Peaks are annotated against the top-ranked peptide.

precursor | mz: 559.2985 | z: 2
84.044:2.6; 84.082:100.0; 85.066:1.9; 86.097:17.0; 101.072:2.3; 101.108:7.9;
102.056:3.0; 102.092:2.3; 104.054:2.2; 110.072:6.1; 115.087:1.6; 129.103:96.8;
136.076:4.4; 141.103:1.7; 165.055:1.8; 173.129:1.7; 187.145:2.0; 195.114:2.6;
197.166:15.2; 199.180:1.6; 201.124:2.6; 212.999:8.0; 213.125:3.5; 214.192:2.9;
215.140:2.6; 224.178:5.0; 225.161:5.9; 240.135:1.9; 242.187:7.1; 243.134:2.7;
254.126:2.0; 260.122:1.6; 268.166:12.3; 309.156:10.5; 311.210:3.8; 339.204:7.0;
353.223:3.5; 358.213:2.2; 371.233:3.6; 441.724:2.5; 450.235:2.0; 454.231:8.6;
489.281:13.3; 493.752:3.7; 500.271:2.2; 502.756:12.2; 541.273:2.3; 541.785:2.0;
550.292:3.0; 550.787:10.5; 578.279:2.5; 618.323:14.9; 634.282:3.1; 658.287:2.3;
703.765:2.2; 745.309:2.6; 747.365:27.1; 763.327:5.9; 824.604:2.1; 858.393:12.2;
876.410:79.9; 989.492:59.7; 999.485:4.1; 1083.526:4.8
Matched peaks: 489.281 [y4]; 618.323 [y5]; 747.365 [y6]; 876.410 [y7]; 989.492 [y8]; 242.187 [b2]; 371.233 [b3]; 500.271 [b4]; 450.235 [b7++]; 493.752 [b8++]; 201.124 [y2-H2O]; 358.213 [y3-NH3]; 858.393 [y7-H2O]; 224.178 [b2-H2O]; 225.161 [b2-NH3]; 353.223 [b3-H2O]; 441.724 [b7-NH3++]; 101.108 [a1]; 214.192 [a2]; 550.292 [precursor-H2O++]; 550.787 [precursor-NH3++]; 215.140 [LE-CO internal]; 243.134 [LE internal]; 84.044 [imm(E-H2O)]; 84.082 [imm(K-NH3)]; 86.097 [imm(L/I)]; 102.056 [imm(E)]
First choice: KLEEENRSL (prob. 0.99)
Mods: none
Precursor error: +4.4 ppm
Matched intensity: 62%
Bond coverage: 7 of 8
Measured neutral mass: 1116.582 Da
Stretches of unproven order: N6-R7

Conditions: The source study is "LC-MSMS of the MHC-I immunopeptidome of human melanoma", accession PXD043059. The sample comes from Homo sapiens. Conditions of this sample: extract: MHC class I immunoprecipitated peptides. Enzyme field: none; sample not digested. Which instrument? orbitrap.